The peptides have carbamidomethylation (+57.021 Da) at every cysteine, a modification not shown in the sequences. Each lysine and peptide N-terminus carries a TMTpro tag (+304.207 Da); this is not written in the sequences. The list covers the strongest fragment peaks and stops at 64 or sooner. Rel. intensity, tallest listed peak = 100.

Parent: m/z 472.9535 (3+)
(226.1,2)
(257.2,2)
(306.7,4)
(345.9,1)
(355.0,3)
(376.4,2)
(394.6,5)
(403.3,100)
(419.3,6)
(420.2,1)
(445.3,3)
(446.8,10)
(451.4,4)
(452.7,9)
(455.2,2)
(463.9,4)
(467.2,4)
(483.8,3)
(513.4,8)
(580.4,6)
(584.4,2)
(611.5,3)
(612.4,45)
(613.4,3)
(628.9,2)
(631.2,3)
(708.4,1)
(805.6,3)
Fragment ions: 451.4 [y1]; 226.1 [y1 2+]; 580.4 [y2]; 708.4 [y3]; 805.6 [y4]; 403.3 [y4 2+]; 452.7 [y5 2+]; 376.4 [b1]; 513.4 [b2]; 612.4 [b3]; 306.7 [b3 2+]; 419.3 [b5 2+]; 483.8 [b6 2+]; 584.4 [a3]; 613.4 [b3 13C]
Assignment: AHVPQEK (secure, 99%)
PTMs: only the fixed ones | Formula: C51[13C]14H107N13[15N]4O17 | Matched intensity: 82% | Bonds covered: 6 of 6 | Observed mass: 1415.839 Da | Residues the ladder does not order: none

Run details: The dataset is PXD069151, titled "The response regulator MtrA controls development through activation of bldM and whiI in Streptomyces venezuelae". The sample under study is from Streptomyces venezuelae. Conditions of this sample: strain: NRRL B-65442; material: mycelium from agar colonies; time: 5 days; mixed channels: wild type and mtrA deletion, each on MYM agar and R2YE agar; genome: NZ_CP018074.1. The protein sample was treated with trypsin for digestion. The instrument was Orbitrap Eclipse, and the fragmentation method was CID. Expect fragment mass errors of up to 0.5 m/z.